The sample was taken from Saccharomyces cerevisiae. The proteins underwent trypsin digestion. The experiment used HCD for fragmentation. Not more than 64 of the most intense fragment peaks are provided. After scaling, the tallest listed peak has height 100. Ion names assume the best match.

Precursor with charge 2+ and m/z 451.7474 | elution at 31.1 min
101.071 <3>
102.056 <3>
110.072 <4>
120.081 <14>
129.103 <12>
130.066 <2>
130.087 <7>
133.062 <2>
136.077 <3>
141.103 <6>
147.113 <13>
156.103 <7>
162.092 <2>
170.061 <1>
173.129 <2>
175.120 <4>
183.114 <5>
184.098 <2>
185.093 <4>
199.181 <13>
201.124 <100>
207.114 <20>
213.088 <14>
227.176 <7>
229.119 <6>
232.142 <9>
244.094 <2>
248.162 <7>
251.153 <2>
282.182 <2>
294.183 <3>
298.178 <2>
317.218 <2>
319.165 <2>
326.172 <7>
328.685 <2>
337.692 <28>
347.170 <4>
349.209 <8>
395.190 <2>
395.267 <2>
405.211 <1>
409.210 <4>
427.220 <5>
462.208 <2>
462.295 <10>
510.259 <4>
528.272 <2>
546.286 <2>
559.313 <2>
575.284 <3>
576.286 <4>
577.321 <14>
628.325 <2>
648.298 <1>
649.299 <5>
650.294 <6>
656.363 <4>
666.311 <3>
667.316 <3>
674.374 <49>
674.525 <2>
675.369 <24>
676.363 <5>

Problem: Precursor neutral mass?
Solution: 901.480 Da. Working: subtract the proton mass 1.00728 from the m/z, then multiply by 2.

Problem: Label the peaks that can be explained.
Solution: 129.103 y1-H2O+, 130.087 y1-NH3+, 147.113 y1+, 185.093 PD-CO internal, 201.124 a2+, 213.088 PD internal, 229.119 b2+, 248.162 y2+, 298.178 a3+, 326.172 b3+, 328.685 y6-H2O++, 337.692 y6++, 349.209 y3+, 427.220 PDLT internal, 462.295 y4+, 528.272 PDLTT internal, 559.313 y5-H2O+, 577.321 y5+, 656.363 y6-H2O+, 674.374 y6+

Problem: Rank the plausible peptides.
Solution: DIPDLTTK [99%]